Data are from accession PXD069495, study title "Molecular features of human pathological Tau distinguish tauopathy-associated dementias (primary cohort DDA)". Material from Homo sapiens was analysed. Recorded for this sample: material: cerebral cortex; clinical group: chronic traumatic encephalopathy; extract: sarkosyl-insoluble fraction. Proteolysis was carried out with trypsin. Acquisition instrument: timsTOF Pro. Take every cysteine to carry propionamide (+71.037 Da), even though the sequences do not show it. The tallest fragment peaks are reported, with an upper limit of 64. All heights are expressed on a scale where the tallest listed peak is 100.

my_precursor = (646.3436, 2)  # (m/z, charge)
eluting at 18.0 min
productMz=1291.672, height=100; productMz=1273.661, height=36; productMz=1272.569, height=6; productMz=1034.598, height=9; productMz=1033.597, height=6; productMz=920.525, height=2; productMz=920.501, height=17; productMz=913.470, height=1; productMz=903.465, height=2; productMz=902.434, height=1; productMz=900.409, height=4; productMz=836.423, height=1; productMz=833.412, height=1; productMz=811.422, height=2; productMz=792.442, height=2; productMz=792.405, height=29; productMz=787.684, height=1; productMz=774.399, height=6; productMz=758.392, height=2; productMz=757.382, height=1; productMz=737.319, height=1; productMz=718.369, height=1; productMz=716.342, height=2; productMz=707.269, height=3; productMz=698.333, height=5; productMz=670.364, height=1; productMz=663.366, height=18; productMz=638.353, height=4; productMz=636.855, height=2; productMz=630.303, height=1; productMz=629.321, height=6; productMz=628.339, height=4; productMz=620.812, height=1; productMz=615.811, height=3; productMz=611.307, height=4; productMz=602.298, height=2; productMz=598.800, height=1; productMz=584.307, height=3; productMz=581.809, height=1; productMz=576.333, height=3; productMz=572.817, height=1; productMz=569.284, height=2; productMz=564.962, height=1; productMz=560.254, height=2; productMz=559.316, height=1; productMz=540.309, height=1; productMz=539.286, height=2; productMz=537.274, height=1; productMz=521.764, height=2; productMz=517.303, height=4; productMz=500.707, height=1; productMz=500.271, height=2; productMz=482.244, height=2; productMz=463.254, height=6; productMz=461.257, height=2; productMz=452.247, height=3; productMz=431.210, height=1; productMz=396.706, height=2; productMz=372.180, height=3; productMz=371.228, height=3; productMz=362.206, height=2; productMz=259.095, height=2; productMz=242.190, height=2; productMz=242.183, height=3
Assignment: EEIKESLTSQK
Chance of being right: 99%
Mods: none
Molecular formula: C54H94N14O22
Theoretical neutral mass: 1290.6667 Da
Share of listed intensity explained: 67%
Protein: MAP/microtubule affinity-regulating kinase 4 (MARK4, Q96L34)
Residues: 346-356
Order not fixed by the main ion series: S9-K11
Ions assigned: 259.095: b2 | 362.206: y3 | 371.228: internal EIK | 372.180: b3 | 396.706: y7++ | 431.210: internal ESLT | 452.247: y8-NH3++ | 463.254: y4 | 500.271: b4 | 517.303: y9++ | 559.316: y5-NH3 | 572.817: y10-H2O++ | 576.333: y5 | 581.809: y10++ | 611.307: b5-H2O | 629.321: b5 | 663.366: y6 | 698.333: b6-H2O | 716.342: b6 | 774.399: y7-H2O | 792.405: y7 | 811.422: b7-H2O | 903.465: y8-NH3 | 920.501: y8 | 1033.597: y9 | 1291.672: precursor